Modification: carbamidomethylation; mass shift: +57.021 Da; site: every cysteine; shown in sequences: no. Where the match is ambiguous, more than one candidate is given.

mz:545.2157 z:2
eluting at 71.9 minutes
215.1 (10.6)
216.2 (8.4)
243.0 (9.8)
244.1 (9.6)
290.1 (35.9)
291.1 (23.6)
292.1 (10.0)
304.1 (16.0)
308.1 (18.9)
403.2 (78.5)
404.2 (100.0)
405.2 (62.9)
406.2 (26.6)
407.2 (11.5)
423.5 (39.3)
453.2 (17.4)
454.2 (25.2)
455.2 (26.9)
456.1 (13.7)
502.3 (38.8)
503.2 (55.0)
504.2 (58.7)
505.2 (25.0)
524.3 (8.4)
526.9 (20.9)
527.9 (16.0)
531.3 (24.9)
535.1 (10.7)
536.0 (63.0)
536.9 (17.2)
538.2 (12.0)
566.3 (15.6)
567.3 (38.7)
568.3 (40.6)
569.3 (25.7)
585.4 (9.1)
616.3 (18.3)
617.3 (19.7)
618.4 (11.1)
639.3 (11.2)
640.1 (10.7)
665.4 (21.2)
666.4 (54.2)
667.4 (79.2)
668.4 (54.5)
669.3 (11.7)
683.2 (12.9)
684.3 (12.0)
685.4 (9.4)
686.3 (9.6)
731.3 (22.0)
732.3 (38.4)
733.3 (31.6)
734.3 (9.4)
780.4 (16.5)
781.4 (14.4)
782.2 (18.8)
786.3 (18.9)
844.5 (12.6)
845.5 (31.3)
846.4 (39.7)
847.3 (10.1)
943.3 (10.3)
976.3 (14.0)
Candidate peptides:
#1 ECVDYM(ox)EK, probability 0.85
Modified residues: oxidation on M6; Theoretical neutral mass: 1088.4154 Da; Matched intensity: 19%; Backbone bonds with an ion: 4 of 7; Stretches of unproven order: E1-C2, V3-D4, M6-E7
Ion assignments: 290.1 -> b2; 423.5 -> y3; 504.2 -> b4; 505.2 -> b4 iso1; 536.0 -> parent-H2O++; 667.4 -> b5; 943.3 -> b7

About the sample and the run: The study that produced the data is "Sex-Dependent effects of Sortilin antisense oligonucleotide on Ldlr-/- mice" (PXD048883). The analysed material came from Mus musculus. Experimental condition: material: aortic arch; genotype: Ldlr knockout; medium: high-fat diet; time: 15 weeks of treatment; treatment: control antisense oligonucleotide (ASO-CT). Cleaved with trypsin. For these measurements the instrument was Orbitrap Fusion Lumos and fragmentation was done by CID. Fragment tolerance: 0.5 m/z.